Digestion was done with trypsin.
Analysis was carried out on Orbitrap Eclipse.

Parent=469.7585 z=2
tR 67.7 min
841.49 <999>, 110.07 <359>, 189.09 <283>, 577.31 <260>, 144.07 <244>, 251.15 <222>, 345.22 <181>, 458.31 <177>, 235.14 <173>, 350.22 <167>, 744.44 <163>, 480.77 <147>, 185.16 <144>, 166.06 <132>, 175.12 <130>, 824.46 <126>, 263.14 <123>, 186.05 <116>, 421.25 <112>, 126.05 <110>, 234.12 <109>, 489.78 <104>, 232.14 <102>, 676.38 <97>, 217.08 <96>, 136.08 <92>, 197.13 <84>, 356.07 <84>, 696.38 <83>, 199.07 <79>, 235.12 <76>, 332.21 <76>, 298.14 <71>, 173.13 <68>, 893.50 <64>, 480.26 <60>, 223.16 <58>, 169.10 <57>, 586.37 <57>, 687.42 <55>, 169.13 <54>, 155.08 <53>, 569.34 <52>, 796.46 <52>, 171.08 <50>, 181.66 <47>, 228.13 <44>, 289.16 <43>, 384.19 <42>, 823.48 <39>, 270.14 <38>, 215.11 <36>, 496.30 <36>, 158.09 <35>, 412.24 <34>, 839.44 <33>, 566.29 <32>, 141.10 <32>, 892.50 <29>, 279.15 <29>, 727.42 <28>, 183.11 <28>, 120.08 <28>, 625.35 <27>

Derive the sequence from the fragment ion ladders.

The neutral mass of the precursor (m/z 469.7585, 2+) is 937.502 Da.

y series from the C-terminal end, starting value H2O + H+ (19.018):
y1 175.12: +156.10 = R
y? 480.26: +305.14 = an open gap
y? 577.31: +97.05 = P
y? 676.38: +99.07 = V
y? 839.44: +163.06 = Y
MH+ exceeds the last y ion by 99.07, corresponding to V

Partial sequence: VYVP[gap 305.14]R.

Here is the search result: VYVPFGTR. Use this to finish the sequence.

- FGT: calculated 305.138, observed 305.14
The whole peptide comes to 937.502 Da, against 937.502 measured.

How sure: confident, 98%
Peaks accounted for: y1 at 175.12 | y4 at 480.26 | y5 at 577.31 | y5++ at 289.16 | y6 at 676.38 | y7 at 839.44 | b2 at 263.14 | y1-NH3 at 158.09 | a2 at 235.14 | immonium F at 120.08 | immonium Y at 136.08
Probable co-eluting peptide: DTVIHPGTQLLGR/3 at m/z 469.60, with b2 at 217.08 | y2 at 232.14 | y3 at 345.22 | y4 at 458.31 | b5 at 566.29 | y5 at 586.37 | y7 at 744.44 | y8 at 841.49